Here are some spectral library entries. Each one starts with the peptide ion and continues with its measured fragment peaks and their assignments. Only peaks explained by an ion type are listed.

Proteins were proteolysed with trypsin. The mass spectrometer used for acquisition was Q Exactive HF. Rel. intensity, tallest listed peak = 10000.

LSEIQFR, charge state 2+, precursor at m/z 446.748
102.055 1010 [immonium E]
120.080 1980 [immonium F]
173.128 3692 [a2]
175.118 2723 [y1]
183.112 880 [b2-H2O]
201.123 1668 [b2]
312.154 855 [b3-H2O]
450.243 2365 [y3]
563.329 4251 [y4]
692.370 5775 [y5]
779.401 10000 [y6]
Reliability: 99%

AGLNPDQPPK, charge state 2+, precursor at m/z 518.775
129.102 3869 [y1-H2O]
147.112 1482 [y1]
242.149 2095 [b3]
244.165 2396 [y2]
285.155 1101 [int. GLN]
341.141 934 [int. PDQ]
341.180 1659 [y6(2+)]
341.219 10000 [y3]
451.264 1165 [y4-H2O]
452.249 2382 [y4-NH3]
469.280 2215 [y4]
584.303 896 [y5]
663.342 2715 [y6-H2O]
681.354 8470 [y6]
795.396 2340 [y7]
Reliability: 99%

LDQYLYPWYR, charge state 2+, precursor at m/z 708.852
101.071 4998 [immonium Q]
136.075 10000 [immonium Y]
175.119 3533 [y1]
201.122 1952 [a2]
357.175 2576 [b3]
621.315 7163 [y4]
784.373 5571 [y5]
897.458 5127 [y6]
1060.524 3140 [y7]
Reliability: 99%

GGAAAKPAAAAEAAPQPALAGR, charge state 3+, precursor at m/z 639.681
102.055 1528 [immonium E]
169.097 467 [int. PA]
175.118 1373 [y1]
186.086 672 [b3]
198.123 750 [int. PQ-CO]
201.086 1275 [int. AE]
226.118 2697 [int. PQ]
257.123 717 [b4]
272.123 651 [int. AAE]
303.176 483 [y3]
328.160 1095 [b5]
383.712 1281 [b10(2+)]
405.235 1075 [y8(2+)]
419.231 1597 [b11(2+)]
483.753 1057 [b12(2+)]
584.350 6080 [y6]
695.382 1295 [b9]
712.410 500 [y7]
766.418 2801 [b10]
809.460 10000 [y8]
837.456 2125 [b11]
880.494 1027 [y9]
951.542 608 [y10]
966.497 573 [b12]
1108.564 512 [b14]
Reliability: 99%

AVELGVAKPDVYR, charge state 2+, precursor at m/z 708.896
136.075 1523 [immonium Y]
143.117 7227 [a2]
171.112 8643 [b2]
175.119 2484 [y1]
200.139 1326 [int. AK]
270.179 701 [int. LGV]
300.154 7080 [b3]
341.218 655 [int. LGVA]
399.221 612 [int. VELG]
437.249 3472 [y3]
442.267 779 [a5]
452.248 564 [b5-H2O]
470.259 2228 [b5]
502.777 2001 [y9(2+)]
559.321 3364 [y10(2+)]
569.329 701 [b6]
614.837 1137 [y11-H2O(2+)]
623.843 2340 [y11(2+)]
649.329 8882 [y5]
673.374 634 [y12(2+)]
777.424 3530 [y6]
848.460 8652 [y7]
947.526 2456 [y8]
1004.549 10000 [y9]
1117.634 2795 [y10]
1246.672 1969 [y11]
Reliability: 99%